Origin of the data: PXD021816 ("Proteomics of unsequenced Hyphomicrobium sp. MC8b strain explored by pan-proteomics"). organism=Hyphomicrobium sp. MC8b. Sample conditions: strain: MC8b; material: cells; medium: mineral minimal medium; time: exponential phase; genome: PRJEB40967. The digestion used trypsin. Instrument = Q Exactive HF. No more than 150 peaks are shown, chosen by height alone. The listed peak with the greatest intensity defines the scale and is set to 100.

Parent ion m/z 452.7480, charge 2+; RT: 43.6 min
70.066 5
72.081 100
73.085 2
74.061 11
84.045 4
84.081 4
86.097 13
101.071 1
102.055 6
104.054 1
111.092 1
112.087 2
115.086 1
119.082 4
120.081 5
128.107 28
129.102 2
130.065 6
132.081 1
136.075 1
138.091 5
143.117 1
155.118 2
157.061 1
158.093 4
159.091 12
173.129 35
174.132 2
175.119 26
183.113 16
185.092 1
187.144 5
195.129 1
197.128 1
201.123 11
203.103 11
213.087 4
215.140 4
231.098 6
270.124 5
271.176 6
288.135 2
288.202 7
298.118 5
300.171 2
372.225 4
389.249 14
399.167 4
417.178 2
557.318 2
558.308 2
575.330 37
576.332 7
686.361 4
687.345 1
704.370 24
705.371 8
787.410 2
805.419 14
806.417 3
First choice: VTEWTLR (prob. 99%)
Monoisotopic mass: 903.4814 Da; Precursor error: +0.0 ppm; Explained intensity: 84%; Cleavages seen: 6 of 6; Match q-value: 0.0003; Precursor neutral mass: 903.481 Da; Residues the ladder does not order: none
Peaks accounted for: [(72.081, "imm V"), (73.085, "imm V M+1"), (74.061, "imm T"), (84.045, "imm E-18"), (86.097, "imm L/I"), (102.055, "imm E"), (112.087, "imm R-17"), (158.093, "y1-17"), (159.091, "imm W"), (173.129, "a2"), (174.132, "a2 M+1"), (175.119, "y1"), (183.113, "b2-18"), (187.144, "internal-TL-28"), (197.128, "internal-TL-18"), (201.123, "b2"), (203.103, "internal-TE-28"), (213.087, "internal-TE-18"), (215.140, "internal-TL"), (231.098, "internal-TE"), (270.124, "internal-WT-18"), (271.176, "y2-17"), (288.135, "internal-WT"), (288.202, "y2"), (372.225, "y3-17"), (389.249, "y3"), (399.167, "internal-TEW-18"), (417.178, "internal-TEW"), (557.318, "y4-18"), (575.330, "y4"), (576.332, "y4 M+1"), (686.361, "y5-18"), (687.345, "y5-17"), (704.370, "y5"), (705.371, "y5 M+1"), (787.410, "y6-18"), (805.419, "y6"), (806.417, "y6 M+1")]